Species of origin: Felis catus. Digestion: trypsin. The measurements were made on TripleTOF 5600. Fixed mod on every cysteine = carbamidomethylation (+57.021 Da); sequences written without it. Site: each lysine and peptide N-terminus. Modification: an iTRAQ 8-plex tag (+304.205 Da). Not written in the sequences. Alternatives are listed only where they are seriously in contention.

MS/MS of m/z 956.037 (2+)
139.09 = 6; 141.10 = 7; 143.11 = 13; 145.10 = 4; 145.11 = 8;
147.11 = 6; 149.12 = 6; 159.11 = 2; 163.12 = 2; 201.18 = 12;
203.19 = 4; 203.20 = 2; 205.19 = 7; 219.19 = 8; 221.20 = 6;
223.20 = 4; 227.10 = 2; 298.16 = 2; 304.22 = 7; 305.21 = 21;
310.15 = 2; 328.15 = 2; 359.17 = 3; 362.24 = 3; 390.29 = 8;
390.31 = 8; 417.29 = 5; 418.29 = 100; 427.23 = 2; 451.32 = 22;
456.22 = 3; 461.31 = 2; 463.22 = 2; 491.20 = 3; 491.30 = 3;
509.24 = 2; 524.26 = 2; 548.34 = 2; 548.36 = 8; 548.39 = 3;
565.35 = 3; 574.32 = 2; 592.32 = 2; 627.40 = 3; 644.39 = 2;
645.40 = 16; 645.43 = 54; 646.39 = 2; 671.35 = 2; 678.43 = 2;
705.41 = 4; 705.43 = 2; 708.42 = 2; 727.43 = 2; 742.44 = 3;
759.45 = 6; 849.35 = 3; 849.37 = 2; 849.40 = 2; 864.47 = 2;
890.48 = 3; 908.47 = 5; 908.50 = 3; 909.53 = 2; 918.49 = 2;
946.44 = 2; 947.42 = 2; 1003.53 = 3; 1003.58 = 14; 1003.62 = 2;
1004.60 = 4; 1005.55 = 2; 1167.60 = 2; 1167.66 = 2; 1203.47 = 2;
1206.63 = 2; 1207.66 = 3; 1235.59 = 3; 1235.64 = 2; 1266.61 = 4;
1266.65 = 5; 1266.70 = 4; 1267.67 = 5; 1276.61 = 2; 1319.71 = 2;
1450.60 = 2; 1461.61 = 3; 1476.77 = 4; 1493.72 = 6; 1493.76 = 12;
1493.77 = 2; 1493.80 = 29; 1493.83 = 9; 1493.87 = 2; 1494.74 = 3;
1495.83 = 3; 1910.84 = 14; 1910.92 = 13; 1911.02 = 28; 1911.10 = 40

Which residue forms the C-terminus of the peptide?
Lysine [K].

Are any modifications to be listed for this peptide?
Modifications to report: none.

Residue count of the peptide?
Residues: 11.

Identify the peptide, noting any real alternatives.
1) IPETYPFNPPK (prob. 99%)

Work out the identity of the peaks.
intact tag at 305.21 | internal PFN at 359.17 | a1 at 390.31 | b1 at 418.29 | y1 at 451.32 | internal PFNP at 456.22 | y2 at 548.36 | b3 at 644.39 | y3 at 645.43 | b4-H2O at 727.43 | y4-NH3 at 742.44 | y4 at 759.45 | b5-H2O at 890.48 | b5 at 908.50 | y6 at 1003.58 | b6 at 1005.55 | b8 at 1266.65 | y10-NH3 at 1476.77 | y10 at 1493.80

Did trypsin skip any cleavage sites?
No site was missed.